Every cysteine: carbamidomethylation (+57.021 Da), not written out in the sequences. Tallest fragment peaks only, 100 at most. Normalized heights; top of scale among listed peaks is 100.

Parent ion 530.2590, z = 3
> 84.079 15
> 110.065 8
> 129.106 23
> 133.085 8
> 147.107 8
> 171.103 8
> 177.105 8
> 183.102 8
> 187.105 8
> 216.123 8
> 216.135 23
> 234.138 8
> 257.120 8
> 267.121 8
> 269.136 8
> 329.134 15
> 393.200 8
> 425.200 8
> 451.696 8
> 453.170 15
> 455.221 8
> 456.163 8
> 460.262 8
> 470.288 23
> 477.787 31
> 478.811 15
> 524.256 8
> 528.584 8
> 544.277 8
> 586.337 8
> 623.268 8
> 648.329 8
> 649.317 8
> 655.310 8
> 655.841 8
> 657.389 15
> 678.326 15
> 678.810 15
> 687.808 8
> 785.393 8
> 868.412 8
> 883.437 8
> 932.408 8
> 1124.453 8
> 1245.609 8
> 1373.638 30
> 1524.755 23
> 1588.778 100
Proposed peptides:
1. SKQEALM(+15.99)HADEVSK 0.99
Modifications: oxidation on M7
Elemental formula: C65H109N19O25S
Mass error: -0.7 ppm
Matched intensity: 52%
Stretches of unproven order: S1-K2, E4-A5, A9-V12, S13-K14
Matched peaks: y2 +SK at 234.14, y6 at 648.33, y7 +H at 785.39, y7 2+ at 393.20, y8 +M(+15.99) at 932.41, y11 +EAL at 1245.61, y11 2+ at 623.27, y12 +Q at 1373.64, b2 +SK at 216.14, b5 +QEA at 544.28, b12 2+ at 678.33, y1-H2O at 129.11, y8-CH4SO at 868.41, y12-NH3 2+ at 678.81, b4-H2O at 455.22, parent-H2O 3+ at 524.26, parent at 1588.78, internal HADE at 453.17, imm(K-NH3) at 84.08

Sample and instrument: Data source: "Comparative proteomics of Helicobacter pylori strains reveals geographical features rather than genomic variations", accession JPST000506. enzyme=trypsin.